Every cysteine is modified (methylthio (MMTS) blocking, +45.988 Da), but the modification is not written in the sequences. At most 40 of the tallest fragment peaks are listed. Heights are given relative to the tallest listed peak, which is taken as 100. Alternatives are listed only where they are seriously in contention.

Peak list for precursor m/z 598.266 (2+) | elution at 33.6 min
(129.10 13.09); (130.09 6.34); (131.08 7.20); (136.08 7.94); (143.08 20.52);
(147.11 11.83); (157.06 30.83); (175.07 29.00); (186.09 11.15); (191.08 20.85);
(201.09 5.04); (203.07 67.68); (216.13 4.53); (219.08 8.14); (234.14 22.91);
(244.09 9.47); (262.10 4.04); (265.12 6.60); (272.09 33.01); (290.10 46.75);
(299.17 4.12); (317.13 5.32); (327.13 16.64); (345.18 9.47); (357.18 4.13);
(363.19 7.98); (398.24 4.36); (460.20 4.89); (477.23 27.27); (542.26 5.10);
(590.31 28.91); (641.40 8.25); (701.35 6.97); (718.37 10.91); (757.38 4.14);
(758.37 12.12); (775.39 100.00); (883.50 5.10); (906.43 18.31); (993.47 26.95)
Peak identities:
- y7, 775.39
- b2, 203.07
- b3, 290.10
- b3-H2O, 272.09
- a2, 175.07
- y5, 590.31
- y4, 477.23
- y9, 993.47
- y2, 234.14
- internal SM-CO, 191.08
- y8, 906.43
- y1-H2O, 129.10
- y7-NH3, 758.37
- y1, 147.11
- internal GQ, 186.09
- y6, 718.37
- y3-H2O, 345.18
- internal NE, 244.09
- internal SM, 219.08
- y3, 363.19
- y6-NH3, 701.35
- y1-NH3, 130.09
- internal MGQ, 317.13
- y4-NH3, 460.20
- y2-H2O, 216.13
- y7-H2O, 757.38
- internal LNE, 357.18
- internal GQL, 299.17
- a3, 262.10
Match: SDSMGQLNESK 99%
Mods: none
Molecular formula: C46H78N14O21S
Monoisotopic mass: 1194.5187 Da
Bond coverage: 9 of 10
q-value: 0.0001
Measured neutral mass: 1194.517 Da
Stretches of unproven order: S1-D2

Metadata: Organism: Marchantia polymorpha. Protease for the digest: trypsin. Tandem mass spectra were obtained on Orbitrap Exploris 480 by means of HCD fragmentation.